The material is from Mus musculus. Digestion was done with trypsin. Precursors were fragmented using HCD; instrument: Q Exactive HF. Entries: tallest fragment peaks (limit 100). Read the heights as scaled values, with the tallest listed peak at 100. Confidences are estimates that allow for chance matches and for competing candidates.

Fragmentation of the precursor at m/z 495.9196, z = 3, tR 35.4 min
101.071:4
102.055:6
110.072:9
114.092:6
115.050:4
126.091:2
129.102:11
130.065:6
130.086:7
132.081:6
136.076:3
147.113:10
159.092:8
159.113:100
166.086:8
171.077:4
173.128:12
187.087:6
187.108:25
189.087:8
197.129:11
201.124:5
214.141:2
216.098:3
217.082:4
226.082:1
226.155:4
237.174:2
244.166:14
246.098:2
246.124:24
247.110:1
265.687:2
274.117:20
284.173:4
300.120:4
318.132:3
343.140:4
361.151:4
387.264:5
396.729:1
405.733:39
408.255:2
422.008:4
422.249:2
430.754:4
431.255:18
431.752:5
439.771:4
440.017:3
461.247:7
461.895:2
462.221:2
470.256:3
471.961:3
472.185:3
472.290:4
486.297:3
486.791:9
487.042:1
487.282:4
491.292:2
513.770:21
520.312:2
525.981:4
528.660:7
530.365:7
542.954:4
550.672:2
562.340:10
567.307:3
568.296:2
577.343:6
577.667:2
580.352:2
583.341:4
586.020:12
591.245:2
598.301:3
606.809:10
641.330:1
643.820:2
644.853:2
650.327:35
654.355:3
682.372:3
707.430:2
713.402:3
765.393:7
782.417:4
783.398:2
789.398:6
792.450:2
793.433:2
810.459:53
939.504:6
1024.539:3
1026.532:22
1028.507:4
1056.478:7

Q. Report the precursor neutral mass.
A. By the relation M = (m/z − 1.00728) × 3, M is 1484.737 Da.

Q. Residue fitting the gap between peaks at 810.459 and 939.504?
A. Gap of 129.045 observed, consistent with residue mass 129.043 for glutamate (E).

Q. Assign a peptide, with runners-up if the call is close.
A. SVSWSEPGGRQAPK [very high]

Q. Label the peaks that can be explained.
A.
  147.113 y1
  244.166 y2
  713.402 y7
  810.459 y8
  405.733 y8++
  939.504 y9
  470.256 y9++
  1026.532 y10
  513.770 y10++
  606.809 y11++
  650.327 y12++
  187.108 b2
  129.102 y1-H2O
  130.086 y1-NH3
  226.155 y2-H2O
  793.433 y8-NH3
  461.247 y9-H2O++
  598.301 y11-NH3++
  159.113 a2
  115.050 GG internal
  189.087 SE-CO internal
  217.082 SE internal
  246.124 SW-CO internal
  274.117 SW internal
  343.140 SWS-H2O internal
  361.151 SWS internal
  101.071 Q immonium
  102.055 E immonium
  159.092 W immonium

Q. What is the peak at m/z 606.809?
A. m/z 606.809 is y11++: the last 11 residues (WSEPGGRQAPK), charge 2+.

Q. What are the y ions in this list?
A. y1, y2, y7, y8, y9, y10, y11 and y12.

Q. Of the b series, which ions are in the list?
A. b2.

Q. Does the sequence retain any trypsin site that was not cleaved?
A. n = 1; after R10.